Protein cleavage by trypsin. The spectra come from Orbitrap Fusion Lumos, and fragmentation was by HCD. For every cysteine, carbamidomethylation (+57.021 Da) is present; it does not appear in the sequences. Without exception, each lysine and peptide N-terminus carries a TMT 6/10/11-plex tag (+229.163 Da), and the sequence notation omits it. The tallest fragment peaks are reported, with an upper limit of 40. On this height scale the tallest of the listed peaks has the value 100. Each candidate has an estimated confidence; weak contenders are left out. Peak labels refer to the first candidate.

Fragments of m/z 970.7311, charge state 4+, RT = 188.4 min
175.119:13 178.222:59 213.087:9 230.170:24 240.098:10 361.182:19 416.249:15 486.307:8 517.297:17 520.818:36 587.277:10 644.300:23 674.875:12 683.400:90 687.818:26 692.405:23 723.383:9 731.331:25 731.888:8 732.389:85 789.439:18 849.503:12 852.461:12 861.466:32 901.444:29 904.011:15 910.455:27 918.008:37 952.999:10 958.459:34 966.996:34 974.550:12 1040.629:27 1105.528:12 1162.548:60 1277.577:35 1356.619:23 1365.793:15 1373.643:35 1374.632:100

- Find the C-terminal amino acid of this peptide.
  Arginine, written R.

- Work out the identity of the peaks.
  m/z 175.119: y1
m/z 361.182: y3
m/z 587.277: y5
m/z 644.300: y6
m/z 731.331: y7
m/z 901.444: y9
m/z 958.459: y10
m/z 1105.528: y11
m/z 1162.548: y12
m/z 1373.643: y14
m/z 416.249: b1
m/z 517.297: b2
m/z 486.307: b4++
m/z 674.875: b7++
m/z 732.389: b8++
m/z 910.455: b12++
m/z 966.996: b13++
m/z 1356.619: y14-NH3
m/z 1040.629: b5-H3PO4
m/z 520.818: b5-H3PO4++
m/z 1365.793: b8-H3PO4
m/z 683.400: b8-H3PO4++
m/z 723.383: b8-H2O++
m/z 789.439: b10-H3PO4++
m/z 861.466: b12-H3PO4++
m/z 918.008: b13-H3PO4++
m/z 974.550: b14-H3PO4++
m/z 213.087: internal DP
m/z 230.170: cleaved tag

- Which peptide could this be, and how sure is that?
    WTPKS[+79.9663]PLDPDSGLLSCTLPNGFGGLSGPEGER (prob. 0.99)

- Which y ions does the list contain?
  y1, y3, y5, y6, y7, y9, y10, y11, y12 and y14.